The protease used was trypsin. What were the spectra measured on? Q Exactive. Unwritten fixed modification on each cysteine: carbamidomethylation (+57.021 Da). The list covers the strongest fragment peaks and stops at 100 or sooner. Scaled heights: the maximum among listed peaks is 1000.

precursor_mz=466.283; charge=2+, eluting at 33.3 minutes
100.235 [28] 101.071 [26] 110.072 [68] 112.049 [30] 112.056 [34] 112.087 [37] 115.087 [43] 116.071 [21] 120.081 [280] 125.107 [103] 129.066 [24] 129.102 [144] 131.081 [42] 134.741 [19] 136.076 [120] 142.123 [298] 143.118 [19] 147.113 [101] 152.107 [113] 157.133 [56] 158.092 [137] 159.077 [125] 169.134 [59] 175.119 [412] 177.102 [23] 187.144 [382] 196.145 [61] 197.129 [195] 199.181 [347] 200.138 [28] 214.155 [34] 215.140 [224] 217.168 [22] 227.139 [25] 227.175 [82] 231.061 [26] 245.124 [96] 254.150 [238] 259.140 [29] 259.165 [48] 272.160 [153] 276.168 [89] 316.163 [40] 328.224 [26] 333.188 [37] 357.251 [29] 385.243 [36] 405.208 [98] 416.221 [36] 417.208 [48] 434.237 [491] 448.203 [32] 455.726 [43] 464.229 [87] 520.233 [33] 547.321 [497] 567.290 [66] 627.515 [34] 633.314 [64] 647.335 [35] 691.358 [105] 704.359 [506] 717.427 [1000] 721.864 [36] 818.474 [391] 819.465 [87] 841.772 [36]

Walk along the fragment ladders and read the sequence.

Precursor m/z 466.283, charge 2+, neutral mass 930.551 Da.

y ladder, read from the C-terminal end, beginning with water plus a proton (19.018):
y1 175.119: +156.101 = R
y3 333.188: +158.069 = possibly A + S, or G + T (order not shown)
y4 434.237: +101.049 = T
y5 547.321: +113.084 = L/I
y7 717.427: +170.106 = possibly A + V, or G + L/I (order not shown)
y8 818.474: +101.047 = T
From the end of the y ladder to the whole peptide (MH+): 113.08 = L/I

b ions, from the N-terminus, starting at a proton (1.007):
b2 215.140: +214.133 = possibly L/I + T (order not shown)
b3 272.160: +57.020 = G
b4 385.243: +113.083 = L/I

Together the steps give LTGLLT<158.069>R, with each open stretch written as its mass. Mass does not tell L from I, so L stands for either.

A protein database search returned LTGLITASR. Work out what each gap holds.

AS accounts for the 158.069 gap (calc. 158.069).
Whole peptide: calculated 930.550 Da, measured 930.551.

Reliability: 0.99
Identified fragments: 717.427 -> y7, 547.321 -> y5, 434.237 -> y4, 175.119 -> y1, 818.474 -> y8, 187.144 -> a2, 199.181 -> internal LI-CO, 254.150 -> b3-H2O, 215.140 -> b2, 197.129 -> b2-H2O, 272.160 -> b3, 158.092 -> y1-NH3, 159.077 -> internal TG, 245.124 -> y2-NH3, 227.175 -> internal LI, 417.208 -> y4-NH3, 131.081 -> internal TG-CO, 316.163 -> y3-NH3, 333.188 -> y3, 112.087 -> imm R-NH3, 416.221 -> y4-H2O, 385.243 -> b4, 357.251 -> a4, 328.224 -> internal LIT